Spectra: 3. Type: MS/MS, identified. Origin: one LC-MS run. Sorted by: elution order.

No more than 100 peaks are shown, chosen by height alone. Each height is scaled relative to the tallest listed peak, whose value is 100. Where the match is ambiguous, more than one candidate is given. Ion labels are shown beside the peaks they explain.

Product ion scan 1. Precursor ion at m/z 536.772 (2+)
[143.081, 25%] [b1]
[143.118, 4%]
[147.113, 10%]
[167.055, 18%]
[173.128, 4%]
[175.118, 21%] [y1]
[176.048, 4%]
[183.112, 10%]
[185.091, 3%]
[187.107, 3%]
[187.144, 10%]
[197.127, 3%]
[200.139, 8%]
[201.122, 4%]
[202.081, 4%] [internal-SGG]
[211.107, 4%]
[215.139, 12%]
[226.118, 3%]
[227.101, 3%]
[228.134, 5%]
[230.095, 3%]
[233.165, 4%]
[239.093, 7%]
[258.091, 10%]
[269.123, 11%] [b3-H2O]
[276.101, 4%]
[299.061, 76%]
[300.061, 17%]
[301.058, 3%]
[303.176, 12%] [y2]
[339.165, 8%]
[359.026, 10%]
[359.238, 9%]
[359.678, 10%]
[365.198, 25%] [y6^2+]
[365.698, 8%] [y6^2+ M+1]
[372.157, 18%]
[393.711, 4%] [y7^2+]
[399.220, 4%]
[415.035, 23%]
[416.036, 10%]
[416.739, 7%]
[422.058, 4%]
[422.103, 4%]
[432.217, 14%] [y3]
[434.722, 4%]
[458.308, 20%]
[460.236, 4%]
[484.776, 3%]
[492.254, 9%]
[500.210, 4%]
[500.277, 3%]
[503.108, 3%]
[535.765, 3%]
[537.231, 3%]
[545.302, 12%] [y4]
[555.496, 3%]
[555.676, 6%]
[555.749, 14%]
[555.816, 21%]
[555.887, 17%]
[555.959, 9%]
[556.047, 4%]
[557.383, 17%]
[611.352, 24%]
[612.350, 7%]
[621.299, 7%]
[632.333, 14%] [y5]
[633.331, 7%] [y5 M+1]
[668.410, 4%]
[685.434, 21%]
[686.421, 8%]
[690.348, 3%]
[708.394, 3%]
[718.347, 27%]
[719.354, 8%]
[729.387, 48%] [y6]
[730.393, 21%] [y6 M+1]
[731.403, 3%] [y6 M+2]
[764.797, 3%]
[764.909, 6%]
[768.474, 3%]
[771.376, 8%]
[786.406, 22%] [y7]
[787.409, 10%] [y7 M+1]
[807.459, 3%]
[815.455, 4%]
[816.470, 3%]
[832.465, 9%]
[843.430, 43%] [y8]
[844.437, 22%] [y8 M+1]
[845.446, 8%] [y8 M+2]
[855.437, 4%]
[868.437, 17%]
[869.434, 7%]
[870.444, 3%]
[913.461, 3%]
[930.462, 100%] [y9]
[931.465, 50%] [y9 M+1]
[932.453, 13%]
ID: [Carbamyl]-VSGGPSLEQR
How sure: 99%
Runners-up: none in contention
Formula: C43H73N15O17
Measured neutral mass: 1071.529 Da
Order not shown by the fragments: none

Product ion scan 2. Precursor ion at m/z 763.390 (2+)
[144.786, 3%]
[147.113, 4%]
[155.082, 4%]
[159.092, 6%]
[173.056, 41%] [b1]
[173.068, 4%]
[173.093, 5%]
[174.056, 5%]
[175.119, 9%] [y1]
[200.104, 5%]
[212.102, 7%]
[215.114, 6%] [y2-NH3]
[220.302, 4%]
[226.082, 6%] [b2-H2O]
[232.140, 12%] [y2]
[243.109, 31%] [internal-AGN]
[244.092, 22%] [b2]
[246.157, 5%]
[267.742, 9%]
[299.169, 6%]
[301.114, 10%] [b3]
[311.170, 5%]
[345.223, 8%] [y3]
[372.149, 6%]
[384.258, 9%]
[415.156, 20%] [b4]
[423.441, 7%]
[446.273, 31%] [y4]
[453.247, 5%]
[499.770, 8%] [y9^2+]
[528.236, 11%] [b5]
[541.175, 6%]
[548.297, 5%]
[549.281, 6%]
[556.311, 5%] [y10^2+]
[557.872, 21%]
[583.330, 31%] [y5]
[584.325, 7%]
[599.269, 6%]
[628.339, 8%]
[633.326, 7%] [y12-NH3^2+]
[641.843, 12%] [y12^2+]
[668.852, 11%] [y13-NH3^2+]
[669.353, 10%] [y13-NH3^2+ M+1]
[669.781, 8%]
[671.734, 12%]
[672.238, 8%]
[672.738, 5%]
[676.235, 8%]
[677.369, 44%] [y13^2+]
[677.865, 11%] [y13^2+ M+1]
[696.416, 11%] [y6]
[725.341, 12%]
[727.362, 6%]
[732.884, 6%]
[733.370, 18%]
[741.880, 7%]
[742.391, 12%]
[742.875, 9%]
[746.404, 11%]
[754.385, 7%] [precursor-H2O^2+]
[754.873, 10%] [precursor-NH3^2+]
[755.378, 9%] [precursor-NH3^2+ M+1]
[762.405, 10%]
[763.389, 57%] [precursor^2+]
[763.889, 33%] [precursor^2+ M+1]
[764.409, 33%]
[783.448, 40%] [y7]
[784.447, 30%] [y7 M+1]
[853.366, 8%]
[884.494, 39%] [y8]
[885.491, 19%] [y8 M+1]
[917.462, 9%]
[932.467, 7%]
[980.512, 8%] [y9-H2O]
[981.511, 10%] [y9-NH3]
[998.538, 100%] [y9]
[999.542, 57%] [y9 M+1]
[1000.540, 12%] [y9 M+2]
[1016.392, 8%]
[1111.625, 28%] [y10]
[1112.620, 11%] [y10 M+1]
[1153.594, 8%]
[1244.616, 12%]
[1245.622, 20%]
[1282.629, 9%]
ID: [Carbamyl]-EAGNINTSLHTLGR
How sure: 99%
Runners-up: none in contention
Formula: C62H104N22O23
Measured neutral mass: 1524.765 Da
Order not shown by the fragments: none

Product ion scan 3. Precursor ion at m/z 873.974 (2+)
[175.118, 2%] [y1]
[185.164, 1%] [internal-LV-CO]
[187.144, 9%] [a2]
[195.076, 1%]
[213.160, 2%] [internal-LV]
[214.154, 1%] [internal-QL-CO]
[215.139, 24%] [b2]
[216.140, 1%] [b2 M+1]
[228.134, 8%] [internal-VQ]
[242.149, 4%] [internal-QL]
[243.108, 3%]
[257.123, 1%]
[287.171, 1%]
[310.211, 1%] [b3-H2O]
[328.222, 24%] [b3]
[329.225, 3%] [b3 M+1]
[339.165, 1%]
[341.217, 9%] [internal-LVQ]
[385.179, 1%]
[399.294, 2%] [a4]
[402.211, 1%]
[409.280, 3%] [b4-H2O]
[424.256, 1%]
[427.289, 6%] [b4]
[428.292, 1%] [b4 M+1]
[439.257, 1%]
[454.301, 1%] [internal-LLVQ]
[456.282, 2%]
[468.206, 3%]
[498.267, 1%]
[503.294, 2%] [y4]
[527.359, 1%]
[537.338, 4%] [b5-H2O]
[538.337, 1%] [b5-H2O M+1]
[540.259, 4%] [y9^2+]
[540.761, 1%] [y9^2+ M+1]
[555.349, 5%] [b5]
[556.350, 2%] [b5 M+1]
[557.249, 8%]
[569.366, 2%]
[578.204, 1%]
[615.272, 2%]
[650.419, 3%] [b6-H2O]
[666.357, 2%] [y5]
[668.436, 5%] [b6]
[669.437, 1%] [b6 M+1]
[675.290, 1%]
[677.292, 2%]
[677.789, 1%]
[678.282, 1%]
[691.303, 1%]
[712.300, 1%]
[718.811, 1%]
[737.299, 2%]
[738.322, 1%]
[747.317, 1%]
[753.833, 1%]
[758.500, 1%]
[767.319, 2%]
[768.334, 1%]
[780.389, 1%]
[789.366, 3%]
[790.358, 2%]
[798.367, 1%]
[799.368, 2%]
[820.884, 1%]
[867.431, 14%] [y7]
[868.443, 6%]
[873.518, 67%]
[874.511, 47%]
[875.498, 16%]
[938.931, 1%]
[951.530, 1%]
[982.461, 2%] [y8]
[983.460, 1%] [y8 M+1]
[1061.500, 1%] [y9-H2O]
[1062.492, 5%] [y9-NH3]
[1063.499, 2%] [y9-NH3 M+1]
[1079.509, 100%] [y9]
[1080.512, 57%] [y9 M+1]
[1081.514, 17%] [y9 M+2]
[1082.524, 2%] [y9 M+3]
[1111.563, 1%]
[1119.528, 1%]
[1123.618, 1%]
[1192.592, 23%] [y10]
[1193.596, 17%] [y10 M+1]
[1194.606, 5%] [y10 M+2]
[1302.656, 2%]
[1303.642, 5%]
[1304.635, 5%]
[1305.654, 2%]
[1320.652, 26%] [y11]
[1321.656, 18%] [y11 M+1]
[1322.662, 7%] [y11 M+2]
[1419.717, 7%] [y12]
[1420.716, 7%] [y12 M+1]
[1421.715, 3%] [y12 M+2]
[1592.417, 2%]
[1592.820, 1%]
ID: TLLVQLPDSNYNTLR
How sure: 99%
Runners-up: none in contention
Formula: C77H127N21O25
Measured neutral mass: 1745.933 Da
Order not shown by the fragments: T1-L2, S9-N10, N12-L14

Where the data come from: Organism: Homo sapiens. Recorded for this sample: strain: NB4; material: cells; medium: RPMI-1640; method: label-free nanoLC-MS/MS, Q Exactive, Top10 HCD. Proteins were subjected to digestion with trypsin. Fragmentation = HCD.